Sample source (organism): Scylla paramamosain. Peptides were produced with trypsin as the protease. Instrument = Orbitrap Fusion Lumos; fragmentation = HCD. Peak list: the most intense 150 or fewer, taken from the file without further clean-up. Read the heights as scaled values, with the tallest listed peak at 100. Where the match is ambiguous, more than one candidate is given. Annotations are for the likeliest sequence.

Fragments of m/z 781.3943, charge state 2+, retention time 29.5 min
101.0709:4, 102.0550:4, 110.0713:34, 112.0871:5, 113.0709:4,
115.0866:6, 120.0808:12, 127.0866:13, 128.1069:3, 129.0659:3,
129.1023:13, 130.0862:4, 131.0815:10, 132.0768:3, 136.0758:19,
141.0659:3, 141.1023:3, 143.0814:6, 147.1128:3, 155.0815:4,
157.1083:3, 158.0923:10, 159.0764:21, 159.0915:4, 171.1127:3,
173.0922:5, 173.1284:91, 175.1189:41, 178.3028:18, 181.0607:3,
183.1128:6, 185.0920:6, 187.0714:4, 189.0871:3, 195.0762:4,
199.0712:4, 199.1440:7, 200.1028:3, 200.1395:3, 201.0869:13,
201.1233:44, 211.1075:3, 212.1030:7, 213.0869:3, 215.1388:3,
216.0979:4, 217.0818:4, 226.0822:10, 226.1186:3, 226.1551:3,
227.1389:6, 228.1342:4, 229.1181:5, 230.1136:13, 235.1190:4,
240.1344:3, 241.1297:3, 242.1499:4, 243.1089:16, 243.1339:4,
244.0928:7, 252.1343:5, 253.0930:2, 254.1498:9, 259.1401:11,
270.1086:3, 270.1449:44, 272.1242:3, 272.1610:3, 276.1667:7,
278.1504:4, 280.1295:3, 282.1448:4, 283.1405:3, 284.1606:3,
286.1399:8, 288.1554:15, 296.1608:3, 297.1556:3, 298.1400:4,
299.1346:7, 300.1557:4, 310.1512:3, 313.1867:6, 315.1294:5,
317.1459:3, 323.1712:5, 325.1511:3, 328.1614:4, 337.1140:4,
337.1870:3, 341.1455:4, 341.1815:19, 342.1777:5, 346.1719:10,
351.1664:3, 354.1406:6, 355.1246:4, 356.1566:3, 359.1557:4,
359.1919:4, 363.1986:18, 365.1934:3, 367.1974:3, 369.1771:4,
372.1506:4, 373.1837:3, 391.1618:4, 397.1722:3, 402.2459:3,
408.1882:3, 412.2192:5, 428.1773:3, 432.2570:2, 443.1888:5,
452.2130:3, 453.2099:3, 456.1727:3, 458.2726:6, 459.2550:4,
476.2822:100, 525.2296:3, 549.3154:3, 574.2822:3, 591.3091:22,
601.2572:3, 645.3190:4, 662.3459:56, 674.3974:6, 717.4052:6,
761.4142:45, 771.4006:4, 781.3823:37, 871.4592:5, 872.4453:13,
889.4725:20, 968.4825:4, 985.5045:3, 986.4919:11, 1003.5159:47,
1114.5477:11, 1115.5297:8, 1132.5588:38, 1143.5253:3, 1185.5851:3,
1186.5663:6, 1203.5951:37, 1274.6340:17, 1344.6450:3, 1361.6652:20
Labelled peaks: immonium Q = 101.0709; immonium E = 102.0550; immonium R-NH3 = 112.0871; internal AA-CO = 115.0866; internal SA-CO = 131.0815; internal SA-H2O = 141.0659; internal AA = 143.0814; y1-H2O = 157.1083; y1-NH3 = 158.0923; internal SA = 159.0764; internal VA = 171.1127; internal AE-CO = 173.0922; a2 = 173.1284; y1 = 175.1189; b2-H2O = 183.1128; internal AD = 187.0714; internal ST = 189.0871; internal QV-CO = 200.1395; internal AE = 201.0869; b2 = 201.1233; internal SAA-H2O = 212.1030; internal EN-CO = 216.0979; internal EN-H2O = 226.0822; internal QV = 228.1342; internal DL = 229.1181; internal SAA = 230.1136; internal NQ = 243.1089; internal EN = 244.0928; internal LSA-H2O = 254.1498; y2-NH3 = 259.1401; b3-H2O = 270.1449; internal AAE = 272.1242; internal LSA = 272.1610; y2 = 276.1667; internal VAD = 286.1399; b3 = 288.1554; internal ADL = 300.1557; internal AEN = 315.1294; b4-H2O = 341.1815; internal NQV = 342.1777; y3-NH3 = 346.1719; internal ENQ-H2O = 354.1406; internal SAAE = 359.1557; b4 = 359.1919; y3 = 363.1986; internal ENQ = 372.1506; b5-H2O = 412.2192; internal AENQ = 443.1888; y4-H2O = 458.2726; y4-NH3 = 459.2550; y4 = 476.2822; y5-NH3 = 574.2822; y5 = 591.3091; y6-NH3 = 645.3190; y6 = 662.3459; y7 = 761.4142; y8-H2O = 871.4592; y8-NH3 = 872.4453; y8 = 889.4725; y9-H2O = 985.5045; y9-NH3 = 986.4919; y9 = 1003.5159; y10-H2O = 1114.5477; y10-NH3 = 1115.5297; y10 = 1132.5588; y11-H2O = 1185.5851; y11-NH3 = 1186.5663; y11 = 1203.5951; y12 = 1274.6340; y13-NH3 = 1344.6450; y13 = 1361.6652
Match: SLSAAENQVADLSTR, 0.99
PTMs: none
Molecular formula: C63H108N20O26
Monoisotopic mass: 1560.7744 Da
Error: -0.2 ppm
Share of listed intensity explained: 71%
Bond coverage: 13 of 14
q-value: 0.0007
Protein: Lamin (O3P69_013522, A0AAW0SAQ6)
Position in protein: 131-145
Protein's organism: Scylla paramamosain
Precursor neutral mass: 1560.774 Da
Residues whose order the peaks leave open: S1-L2